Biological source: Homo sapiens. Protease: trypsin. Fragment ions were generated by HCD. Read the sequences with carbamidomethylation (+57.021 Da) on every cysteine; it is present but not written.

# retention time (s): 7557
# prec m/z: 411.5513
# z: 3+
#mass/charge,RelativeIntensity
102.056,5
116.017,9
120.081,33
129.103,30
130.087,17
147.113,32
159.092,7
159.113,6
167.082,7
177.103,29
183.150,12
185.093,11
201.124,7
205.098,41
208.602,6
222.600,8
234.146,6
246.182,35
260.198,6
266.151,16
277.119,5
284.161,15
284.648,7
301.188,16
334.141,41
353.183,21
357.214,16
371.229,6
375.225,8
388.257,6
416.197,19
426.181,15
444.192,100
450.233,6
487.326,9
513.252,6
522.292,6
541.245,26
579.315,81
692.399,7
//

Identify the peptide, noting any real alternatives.
PSVCPLGFEVK
Conf.: 99%

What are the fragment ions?
immonium E (102.056), immonium F (120.081), y_1-18 (129.103), y_1-17 (130.087), y_1 (147.113), b_2-18 (167.082), internal GF-28 (177.103), b_2 (185.093), internal GF (205.098), y_2 (246.182), b_3-18 (266.151), internal FE (277.119), b_3 (284.161), internal GFE (334.141), y_3-18 (357.214), y_3 (375.225), a_4 (416.197), b_4-18 (426.181), b_4 (444.192), a_5 (513.252), y_4 (522.292), b_5 (541.245), y_5 (579.315), y_6 (692.399)

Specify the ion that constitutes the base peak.
You are looking at b_4 at m/z 444.192, which corresponds to the first 4 residues (PSVC), charge 1+.

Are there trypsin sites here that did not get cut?
No site was missed.

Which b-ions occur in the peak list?
b2, b3, b4 and b5.